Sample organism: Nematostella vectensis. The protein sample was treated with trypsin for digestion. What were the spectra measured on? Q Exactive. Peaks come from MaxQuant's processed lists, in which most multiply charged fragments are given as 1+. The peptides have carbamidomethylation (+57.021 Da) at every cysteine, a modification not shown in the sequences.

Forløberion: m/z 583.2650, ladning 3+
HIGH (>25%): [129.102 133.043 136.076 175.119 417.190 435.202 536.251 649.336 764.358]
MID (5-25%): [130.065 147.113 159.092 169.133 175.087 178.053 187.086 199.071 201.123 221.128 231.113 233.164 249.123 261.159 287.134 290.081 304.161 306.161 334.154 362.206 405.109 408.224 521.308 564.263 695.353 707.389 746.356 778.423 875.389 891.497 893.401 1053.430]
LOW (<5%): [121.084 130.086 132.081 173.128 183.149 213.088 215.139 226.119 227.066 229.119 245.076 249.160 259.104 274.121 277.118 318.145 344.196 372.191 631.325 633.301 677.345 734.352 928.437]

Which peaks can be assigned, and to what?
y1 +R	175.119
y2 +E	304.161
y4 +TM	536.251
y5 +L	649.336
y6 +D	764.358
y7 +E	893.401
y8 +C	1053.430
b2 +FW	334.154
b3 +T	435.202
b5 +FL	695.353
y2-NH3	287.134
y5-H2O	631.325
y6-H2O	746.356
y7-H2O	875.389
b3-H2O	417.190
b4-H2O	564.263
b5-H2O	677.345
a2	306.161
int. DL-CO	201.123
int. LT	215.139
int. TF-CO	221.128
int. ED-H2O	227.066
int. DL	229.119
int. TF-H2O	231.113
int. FL-CO	233.164
int. ED	245.076
int. TF	249.123
int. FL	261.159
int. LC	274.121
int. CE	290.081
int. TFL-H2O	344.196
int. TFL	362.206
int. CED	405.109
immonium C(cam)	133.043
immonium W	159.092

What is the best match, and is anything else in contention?
* FWTFLCEDLTMER [0.99]

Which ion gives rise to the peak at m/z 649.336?
m/z 649.336 represents y5, namely the last 5 residues (LTMER), charge 1+.

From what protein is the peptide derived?
Uncharacterized protein (NEMVEDRAFT_v1g243058, A7S5T2), residues 127 to 139.

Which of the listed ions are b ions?
b2, b3 and b5.

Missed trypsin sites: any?
Count: 0.